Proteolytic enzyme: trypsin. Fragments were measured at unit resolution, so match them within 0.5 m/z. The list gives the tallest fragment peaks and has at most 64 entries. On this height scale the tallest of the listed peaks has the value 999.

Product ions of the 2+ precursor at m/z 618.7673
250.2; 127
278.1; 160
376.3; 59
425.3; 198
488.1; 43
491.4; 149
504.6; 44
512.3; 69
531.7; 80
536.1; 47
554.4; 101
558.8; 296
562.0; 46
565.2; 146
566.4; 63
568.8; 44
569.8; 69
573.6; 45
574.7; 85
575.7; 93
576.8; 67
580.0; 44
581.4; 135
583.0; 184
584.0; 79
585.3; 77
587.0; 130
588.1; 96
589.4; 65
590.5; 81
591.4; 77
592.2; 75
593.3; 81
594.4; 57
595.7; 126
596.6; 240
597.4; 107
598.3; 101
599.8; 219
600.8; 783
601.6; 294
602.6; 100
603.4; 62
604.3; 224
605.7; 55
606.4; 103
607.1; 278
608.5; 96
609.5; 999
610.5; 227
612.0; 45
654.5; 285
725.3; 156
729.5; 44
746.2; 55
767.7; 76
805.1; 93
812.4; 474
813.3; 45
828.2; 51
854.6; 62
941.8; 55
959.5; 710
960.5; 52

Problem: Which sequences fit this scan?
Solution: NYFSAYDSNR
Match confidence: secure

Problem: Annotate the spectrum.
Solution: a2 250.2; b2 278.1; y3 376.3; b3 425.3; y4 491.4; b4 512.3; y9 2+ 562.0; b5-H2O 565.2; prec-H2O 2+ 609.5; y5 654.5; y6 725.3; b6 746.2; y7 812.4; y7 13C 813.3; y8 959.5; y8 13C 960.5

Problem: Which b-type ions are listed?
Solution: b2, b3, b4 and b6.